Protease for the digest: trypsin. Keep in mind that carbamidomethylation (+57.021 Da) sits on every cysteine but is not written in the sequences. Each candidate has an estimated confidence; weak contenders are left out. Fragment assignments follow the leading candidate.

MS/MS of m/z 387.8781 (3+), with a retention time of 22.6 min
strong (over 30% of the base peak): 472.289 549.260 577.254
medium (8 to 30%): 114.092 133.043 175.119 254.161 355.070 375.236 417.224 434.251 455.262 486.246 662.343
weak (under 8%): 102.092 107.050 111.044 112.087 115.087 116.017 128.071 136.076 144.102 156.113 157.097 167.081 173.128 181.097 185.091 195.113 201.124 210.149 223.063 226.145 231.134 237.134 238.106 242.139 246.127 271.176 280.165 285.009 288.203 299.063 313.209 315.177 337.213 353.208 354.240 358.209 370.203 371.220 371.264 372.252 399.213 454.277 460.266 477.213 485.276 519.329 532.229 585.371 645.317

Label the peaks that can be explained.
175.119 (y1 +R), 288.203 (y2 +L), 375.236 (y3 +S), 472.289 (y4 +P), 585.371 (y5 +I), 254.161 (b2 +RP), 417.224 (b3 +Y), 577.254 (b4 +C), 271.176 (y2-NH3), 358.209 (y3-NH3), 454.277 (y4-H2O), 455.262 (y4-NH3), 237.134 (b2-NH3), 399.213 (b3-H2O), 549.260 (a4), 157.097 (internal PS-CO), 167.081 (internal PS-H2O), 173.128 (internal SL-CO), 185.091 (internal PS), 201.124 (internal SL), 112.087 (immonium R-NH3), 133.043 (immonium C(cam)), 136.076 (immonium Y)

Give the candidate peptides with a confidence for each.
RPYCIPSLR
Probability correct: 0.99
Alternative assignments: none close

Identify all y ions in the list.
y1, y2, y3, y4 and y5.